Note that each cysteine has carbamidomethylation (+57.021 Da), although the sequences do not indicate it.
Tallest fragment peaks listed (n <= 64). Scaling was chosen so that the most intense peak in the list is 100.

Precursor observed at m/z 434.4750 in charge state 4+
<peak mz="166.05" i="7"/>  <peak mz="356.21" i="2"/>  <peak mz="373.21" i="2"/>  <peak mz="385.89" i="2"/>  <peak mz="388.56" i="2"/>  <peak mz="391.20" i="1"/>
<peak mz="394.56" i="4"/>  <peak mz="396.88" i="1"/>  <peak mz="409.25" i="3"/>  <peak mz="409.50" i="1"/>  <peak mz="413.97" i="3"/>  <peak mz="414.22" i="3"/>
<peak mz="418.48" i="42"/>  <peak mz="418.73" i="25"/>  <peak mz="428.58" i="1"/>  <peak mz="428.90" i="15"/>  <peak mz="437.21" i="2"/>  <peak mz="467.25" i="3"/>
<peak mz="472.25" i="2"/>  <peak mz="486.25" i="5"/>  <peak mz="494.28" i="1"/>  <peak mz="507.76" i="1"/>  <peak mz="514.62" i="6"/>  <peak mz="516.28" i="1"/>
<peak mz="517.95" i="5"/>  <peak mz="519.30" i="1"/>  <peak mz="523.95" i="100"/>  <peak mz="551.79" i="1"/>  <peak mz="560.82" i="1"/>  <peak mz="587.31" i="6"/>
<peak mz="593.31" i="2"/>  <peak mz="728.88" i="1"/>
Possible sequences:
1. DARLKETEAQRTGIM[Oxidation]: high, 99%
Theoretical neutral mass: 1733.8730 Da; Share of listed intensity explained: 76%; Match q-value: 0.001; Specificity: one end was not made by the enzyme; Order taken from the database: D1-E8
Annotation: 166.05 is y(1)+ | 356.21 is internal AQR | 418.48 is parent-CH4SO++++ | 418.73 is parent-CH4SO++++ 13C | 437.21 is y(4)+ | 467.25 is b(12)+++ | 472.25 is b(8)++ | 486.25 is b(13)+++ | 507.76 is b(9)++ | 523.95 is b(14)+++ | 593.31 is y(5)+ | 728.88 is b(13)++

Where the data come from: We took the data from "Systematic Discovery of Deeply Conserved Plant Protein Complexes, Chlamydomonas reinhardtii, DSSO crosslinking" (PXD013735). The sample analysed here came from Chlamydomonas reinhardtii. Sample details: run type: fraction series; strain: UTEX 90; material: whole-cell native extract; treatment: DSSO crosslinking (0.5 mM, 1 hour); extract: size exclusion chromatography fraction of native extract; fraction: SEC fraction 16. Cleaved with chymotrypsin. Tandem mass spectra were obtained on Orbitrap Fusion Lumos by means of CID fragmentation.